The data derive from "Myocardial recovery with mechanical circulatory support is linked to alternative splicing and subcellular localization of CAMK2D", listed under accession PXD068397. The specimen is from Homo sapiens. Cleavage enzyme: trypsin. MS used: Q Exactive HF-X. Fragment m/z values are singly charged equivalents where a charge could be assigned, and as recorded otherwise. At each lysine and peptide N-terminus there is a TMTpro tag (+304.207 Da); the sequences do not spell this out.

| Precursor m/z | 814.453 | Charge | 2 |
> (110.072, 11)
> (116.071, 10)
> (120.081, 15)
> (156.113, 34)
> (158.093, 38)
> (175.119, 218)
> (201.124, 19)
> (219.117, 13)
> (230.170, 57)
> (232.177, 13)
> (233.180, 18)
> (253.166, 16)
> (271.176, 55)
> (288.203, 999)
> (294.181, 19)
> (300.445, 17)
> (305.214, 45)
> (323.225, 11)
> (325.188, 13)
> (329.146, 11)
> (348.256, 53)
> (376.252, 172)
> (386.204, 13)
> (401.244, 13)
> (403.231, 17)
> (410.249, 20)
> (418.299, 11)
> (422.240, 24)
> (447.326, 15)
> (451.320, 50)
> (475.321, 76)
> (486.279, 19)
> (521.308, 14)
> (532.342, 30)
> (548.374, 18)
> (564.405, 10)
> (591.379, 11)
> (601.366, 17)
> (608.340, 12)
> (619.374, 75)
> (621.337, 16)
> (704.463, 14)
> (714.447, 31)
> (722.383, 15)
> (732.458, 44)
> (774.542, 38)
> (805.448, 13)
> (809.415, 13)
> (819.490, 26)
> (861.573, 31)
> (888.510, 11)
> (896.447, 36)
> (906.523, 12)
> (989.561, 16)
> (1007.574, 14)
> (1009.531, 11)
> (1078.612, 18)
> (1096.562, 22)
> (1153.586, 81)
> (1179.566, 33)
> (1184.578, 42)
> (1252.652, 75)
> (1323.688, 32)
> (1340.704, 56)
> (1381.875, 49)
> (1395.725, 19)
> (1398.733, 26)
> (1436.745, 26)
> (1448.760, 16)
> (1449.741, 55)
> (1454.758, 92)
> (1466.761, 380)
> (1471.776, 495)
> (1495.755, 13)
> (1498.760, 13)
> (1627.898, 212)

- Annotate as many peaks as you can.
  175.12 is y1 +R; 288.20 is y2 +I; 403.23 is y3 +D; 621.34 is y5 +AF; 722.38 is y6 +T; 809.42 is y7 +S; 896.45 is y8 +S; 1009.53 is y9 +I; 1096.56 is y10 +S; 1153.59 is y11 +G; 1252.65 is y12 +V; 376.25 is b1 +A; 475.32 is b2 +V; 532.34 is b3 +G; 619.37 is b4 +S; 732.46 is b5 +I; 819.49 is b6 +S; 906.52 is b7 +S; 1007.57 is b8 +T; 1078.61 is b9 +A; 1340.70 is b11 +FD; 158.09 is y1-NH3; 271.18 is y2-NH3; 386.20 is y3-NH3; 601.37 is b4-H2O; 714.45 is b5-H2O; 888.51 is b7-H2O; 989.56 is b8-H2O; 348.26 is a1; 447.33 is a2; 591.38 is a4; 704.46 is a5; 805.45 is precursor-H2O++; 1627.90 is precursor; 201.12 is int(SI); 120.08 is imm F; 305.21 is tag ion

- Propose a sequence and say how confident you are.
  AVGSISSTAFDIR
How sure: 0.99

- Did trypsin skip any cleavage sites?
  No missed sites.

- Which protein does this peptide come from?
  Clustered mitochondria protein homolog (CLUH, O75153), residues 704 to 716.